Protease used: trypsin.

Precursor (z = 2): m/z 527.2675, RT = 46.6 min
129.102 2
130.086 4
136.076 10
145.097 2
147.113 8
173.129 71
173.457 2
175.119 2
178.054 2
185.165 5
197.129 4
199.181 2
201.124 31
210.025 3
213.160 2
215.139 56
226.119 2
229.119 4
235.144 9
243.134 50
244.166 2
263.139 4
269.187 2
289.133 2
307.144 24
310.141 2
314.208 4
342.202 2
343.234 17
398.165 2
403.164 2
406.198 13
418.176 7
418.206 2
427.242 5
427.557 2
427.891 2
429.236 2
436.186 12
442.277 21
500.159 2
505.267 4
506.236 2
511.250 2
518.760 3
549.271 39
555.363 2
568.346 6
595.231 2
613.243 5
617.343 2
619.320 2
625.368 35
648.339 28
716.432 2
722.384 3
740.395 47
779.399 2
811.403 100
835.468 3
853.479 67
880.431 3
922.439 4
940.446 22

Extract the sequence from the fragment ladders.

With a charge of 2+, the precursor at m/z 527.2675 amounts to 1052.520 Da as a neutral molecule.

y-ion ladder, read starting at the C-terminus, from H2O plus a proton (19.018):
y1 147.113: +128.095 = K
y2 307.144: +160.031 = C(+57.02)
y3 436.186: +129.042 = E
y4 549.271: +113.085 = L/I
y5 648.339: +99.068 = V
y6 811.403: +163.064 = Y
y7 940.446: +129.043 = E
Last y -> MH+ (whole peptide): 113.08 = L/I

b series, read from the N-terminus, starting from a proton (1.007):
b2 243.134: +242.127 = a mass that would fit E + L/I, or K + N
b3 406.198: +163.064 = Y
b4 505.267: +99.069 = V

The sequence assigned to this spectrum is LEYVLEC(+57.02)K, and its computed mass is 1052.521 Da. Telling L from I takes more than these masses.

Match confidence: almost certain
Fragment annotation: y6 = 811.403, a2 = 215.139, b2 = 243.134, y4 = 549.271, y5 = 648.339, y2 = 307.144, y7 = 940.446, b3 = 406.198, y3 = 436.186, imm. Y = 136.076, YV-CO internal = 235.144, y1 = 147.113, y3-H2O = 418.176, VL-CO internal = 185.165, YV internal = 263.139, y7-H2O = 922.439, b4 = 505.267, y1-NH3 = 130.086, prec-NH3^2 = 518.760, y1-H2O = 129.102, VL internal = 213.160, LEC(+57.02) internal = 403.164, y2-H2O = 289.133, VLE internal = 342.202